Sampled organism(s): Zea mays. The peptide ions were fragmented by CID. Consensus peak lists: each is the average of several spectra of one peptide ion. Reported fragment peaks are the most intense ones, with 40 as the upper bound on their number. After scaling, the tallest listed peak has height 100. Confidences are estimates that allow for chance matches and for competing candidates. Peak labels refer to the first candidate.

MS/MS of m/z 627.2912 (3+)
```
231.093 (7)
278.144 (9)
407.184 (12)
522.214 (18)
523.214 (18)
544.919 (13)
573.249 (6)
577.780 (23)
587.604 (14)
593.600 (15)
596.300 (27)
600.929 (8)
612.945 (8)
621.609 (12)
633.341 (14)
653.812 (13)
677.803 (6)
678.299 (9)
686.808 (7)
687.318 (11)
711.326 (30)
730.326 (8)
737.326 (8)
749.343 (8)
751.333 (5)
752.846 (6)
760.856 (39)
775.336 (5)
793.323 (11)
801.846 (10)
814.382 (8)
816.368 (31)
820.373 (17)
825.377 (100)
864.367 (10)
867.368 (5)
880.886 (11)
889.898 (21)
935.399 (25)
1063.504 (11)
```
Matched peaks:
278.144  y2 +MK
407.184  y3 +E
749.343  y6 +ENV
820.373  y7 +A
935.399  y8 +D
1063.504  y9 +K
596.300  y10++ +K
653.812  y11++ +D
711.326  y12++ +D
760.856  y13++ +V
825.377  y14++ +E
889.898  y15++ +E
593.600  y15+++
231.093  b2 +TE
737.326  b13++
801.846  b14++ +E
867.368  b15++ +M
816.368  y14-H2O++
880.886  y15-H2O++
522.214  b9-NH3++
793.323  b14-NH3++
621.609  precursor-NH3+++
Top hit: TEEVDDKKDAENVEMK
Probability correct: 99%
Not ruled out: none
Elemental formula: C76H126N20O33S
Share of listed intensity explained: 71%
Cleavages seen: 13 of 15
Order taken from the database: E11-V13